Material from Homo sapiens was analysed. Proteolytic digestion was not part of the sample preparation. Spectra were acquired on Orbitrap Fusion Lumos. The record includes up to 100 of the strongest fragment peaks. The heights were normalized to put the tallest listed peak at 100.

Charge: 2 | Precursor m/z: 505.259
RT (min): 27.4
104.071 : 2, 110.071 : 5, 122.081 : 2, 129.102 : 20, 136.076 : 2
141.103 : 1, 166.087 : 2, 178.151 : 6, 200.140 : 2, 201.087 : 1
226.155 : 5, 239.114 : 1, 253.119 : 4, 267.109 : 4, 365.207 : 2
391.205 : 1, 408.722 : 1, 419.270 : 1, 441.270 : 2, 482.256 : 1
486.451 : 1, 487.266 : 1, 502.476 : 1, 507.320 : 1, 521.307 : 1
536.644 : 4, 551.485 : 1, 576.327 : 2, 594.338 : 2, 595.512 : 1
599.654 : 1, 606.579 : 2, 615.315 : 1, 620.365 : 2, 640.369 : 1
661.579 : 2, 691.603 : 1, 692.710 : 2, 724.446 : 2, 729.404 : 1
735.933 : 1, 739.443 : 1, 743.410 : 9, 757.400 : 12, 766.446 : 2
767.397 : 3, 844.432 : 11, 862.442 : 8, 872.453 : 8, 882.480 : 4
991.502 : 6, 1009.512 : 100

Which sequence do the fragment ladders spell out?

The precursor is at m/z 505.259, its charge is 2+, and its neutral mass is 1008.503 Da.

y ions: C-terminus first, starting mass water plus a proton (19.018):
y1 166.087: +147.069 = F
y2 253.119: +87.032 = S
y? 615.315: +362.196 = an unresolved gap
y? 743.410: +128.095 = K
y? 872.453: +129.043 = E
Between the last y ion and the whole peptide (MH+): 137.06 = H

b ladder, starting at 1.007 for a proton, read from the N-terminus:
b2 267.109: +266.102 = a gap, perhaps E + H
b? 594.338: +327.229 = an unresolved gap
b? 757.400: +163.062 = Y
b? 844.432: +87.032 = S
Last b ion to MH+ minus water: 147.07 = F

Joining the ladders at b 594.338 and y 615.315: 199.13 = a gap, perhaps A + K

Partial sequence: HEK<199.13>YSF.

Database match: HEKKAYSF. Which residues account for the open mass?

Gap 199.13 -> KA (199.132)
Peptide mass: 1008.503 Da (calculated).

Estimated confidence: very high, 99%
Peak assignments: {"immonium H": 110.071, "immonium Y": 136.076, "y1": 166.087, "a2": 239.114, "y2": 253.119, "b2": 267.109, "b5-H2O": 576.327, "b5": 594.338, "y5": 615.315, "a6": 729.404, "y6": 743.410, "b6": 757.400, "b7": 844.432, "y7": 872.453, "parent": 1009.512}